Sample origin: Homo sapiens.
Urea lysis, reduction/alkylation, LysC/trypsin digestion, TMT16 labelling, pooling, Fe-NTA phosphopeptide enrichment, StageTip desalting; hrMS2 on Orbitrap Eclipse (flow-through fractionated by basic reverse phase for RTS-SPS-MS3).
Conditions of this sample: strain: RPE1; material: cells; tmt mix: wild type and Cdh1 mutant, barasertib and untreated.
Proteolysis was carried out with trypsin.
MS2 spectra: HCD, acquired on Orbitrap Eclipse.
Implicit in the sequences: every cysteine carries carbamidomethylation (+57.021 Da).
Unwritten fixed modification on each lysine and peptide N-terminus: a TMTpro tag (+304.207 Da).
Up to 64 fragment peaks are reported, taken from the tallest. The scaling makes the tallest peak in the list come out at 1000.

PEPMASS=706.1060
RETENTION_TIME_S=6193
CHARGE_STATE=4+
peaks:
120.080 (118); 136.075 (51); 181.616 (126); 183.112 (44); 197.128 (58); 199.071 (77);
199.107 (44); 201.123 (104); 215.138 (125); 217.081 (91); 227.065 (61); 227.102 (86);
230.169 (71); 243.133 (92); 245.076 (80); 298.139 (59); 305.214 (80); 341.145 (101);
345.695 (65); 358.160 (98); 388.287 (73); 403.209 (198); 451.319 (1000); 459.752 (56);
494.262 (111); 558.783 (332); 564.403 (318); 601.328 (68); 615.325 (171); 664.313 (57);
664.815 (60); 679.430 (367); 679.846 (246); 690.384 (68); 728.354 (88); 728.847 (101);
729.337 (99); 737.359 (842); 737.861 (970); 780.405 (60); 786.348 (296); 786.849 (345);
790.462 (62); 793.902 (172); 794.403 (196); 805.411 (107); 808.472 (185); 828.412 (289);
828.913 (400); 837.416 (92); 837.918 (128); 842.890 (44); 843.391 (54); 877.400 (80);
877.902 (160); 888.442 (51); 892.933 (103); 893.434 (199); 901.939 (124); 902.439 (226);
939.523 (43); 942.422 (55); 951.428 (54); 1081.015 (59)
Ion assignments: y1+ +K 451.319, y2+ +L 564.403, y3+ +D 679.430, y4+ +E 808.472, b3+ +RND 690.384, b3++ 345.695, b4+ +D 805.411, b4++ 403.209, b5++ +I 459.752, b8++ +S[+79.9663]EL 664.313, b10++ +ED 786.348, b11++ +L 842.890, y4-H2O+ 790.462, b6-H3PO4++ 494.262, b7-H3PO4++ 558.783, b8-H3PO4++ 615.325, b9-H3PO4++ 679.846, b10-H3PO4++ 737.359, b11-H3PO4++ 793.902, b12-H3PO4++ 837.416, b12-H2O++ 877.400, b13-H3PO4++ 901.939, b13-NH3++ 942.422, int LS-H2O 183.112, int SE-H2O 199.071, int LS 201.123, int EL-CO 215.138, int SE 217.081, int ED-H2O 227.065, int EL 243.133, int ED 245.076, int LED 358.160, tag ion 305.214, b8++ 13C 664.815, b10-H3PO4++ 13C 737.861, b10++ 13C 786.849, b11-H3PO4++ 13C 794.403, b12-H3PO4++ 13C 837.918, b11++ 13C 843.391, b12-H2O++ 13C 877.902, b13-H3PO4++ 13C 902.439
Possible peptides:
1. RNDDIS[+79.9663]ELEDLSELEDLK, near certain
Mods: phosphorylation on S6 | Precursor mass error: +0.8 ppm | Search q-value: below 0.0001 | Protein match: SWI/SNF-related matrix-associated actin-dependent regulator of chromatin subfamily A containing DEAD/H box 1 (SMARCAD1, Q9H4L7) | Neutral mass: 2820.395 Da | Residues the ladder does not order: R1-D3, S6-L8, E9-D10, S12-L14